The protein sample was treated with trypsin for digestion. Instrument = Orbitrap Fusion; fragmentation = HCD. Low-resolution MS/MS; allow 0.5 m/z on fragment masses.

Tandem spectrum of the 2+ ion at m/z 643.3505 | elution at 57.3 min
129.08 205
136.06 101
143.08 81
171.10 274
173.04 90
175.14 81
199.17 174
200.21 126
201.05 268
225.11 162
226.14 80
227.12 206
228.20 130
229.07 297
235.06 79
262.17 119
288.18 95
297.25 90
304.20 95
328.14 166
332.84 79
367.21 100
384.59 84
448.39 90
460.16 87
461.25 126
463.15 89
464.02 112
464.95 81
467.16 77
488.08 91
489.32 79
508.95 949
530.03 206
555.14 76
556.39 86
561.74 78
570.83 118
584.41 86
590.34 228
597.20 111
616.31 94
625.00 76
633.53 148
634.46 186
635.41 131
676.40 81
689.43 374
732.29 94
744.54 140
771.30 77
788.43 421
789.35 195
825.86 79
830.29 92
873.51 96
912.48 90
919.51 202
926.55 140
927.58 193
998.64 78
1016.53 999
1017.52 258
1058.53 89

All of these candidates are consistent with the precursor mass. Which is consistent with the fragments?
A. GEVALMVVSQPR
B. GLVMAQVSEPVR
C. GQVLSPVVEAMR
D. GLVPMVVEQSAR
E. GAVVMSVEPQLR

Answer: D, GLVPMVVEQSAR. For the b and y ions, the match counts are 2 for A, 4 for B, 1 for C, 14 for D and 7 for E.

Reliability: confident, 99%
Fragment matches: [(143.08, "a2"), (171.10, "b2"), (175.14, "y1"), (367.21, "b4"), (461.25, "y4"), (508.95, "y9^2+"), (590.34, "y5"), (634.46, "prec-H2O^2+"), (689.43, "y6"), (771.30, "y7-NH3"), (788.43, "y7"), (789.35, "y7 isotope"), (919.51, "y8"), (998.64, "y9-H2O"), (1016.53, "y9"), (1017.52, "y9 isotope")]